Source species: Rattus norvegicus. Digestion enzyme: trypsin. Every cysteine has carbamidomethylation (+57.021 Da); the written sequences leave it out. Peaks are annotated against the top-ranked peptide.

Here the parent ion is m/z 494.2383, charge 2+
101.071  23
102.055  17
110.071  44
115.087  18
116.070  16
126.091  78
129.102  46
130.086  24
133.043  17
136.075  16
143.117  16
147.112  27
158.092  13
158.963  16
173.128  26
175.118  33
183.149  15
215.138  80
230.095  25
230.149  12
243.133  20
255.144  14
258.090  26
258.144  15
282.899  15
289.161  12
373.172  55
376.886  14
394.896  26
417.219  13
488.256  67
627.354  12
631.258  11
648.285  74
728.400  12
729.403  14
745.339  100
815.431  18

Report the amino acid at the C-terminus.
Arginine, symbol R.

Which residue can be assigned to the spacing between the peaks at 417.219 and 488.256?
The difference is 71.037, which corresponds to alanine (A), residue mass 71.037.

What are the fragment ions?
175.118 y1 +R | 289.161 y2 +N | 417.219 y3 +Q | 488.256 y4 +A | 648.285 y5 +C | 745.339 y6 +P | 373.172 y6++ | 243.133 b2 +IE | 158.092 y1-NH3 | 631.258 y5-NH3 | 215.138 a2 | 230.095 PC-CO internal | 258.090 PC internal | 101.071 imm. Q | 102.055 imm. E | 133.043 imm. C(cam)

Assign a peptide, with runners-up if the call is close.
IEPCAQNR
Probability: 99%

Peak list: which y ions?
y1, y2, y3, y4, y5 and y6.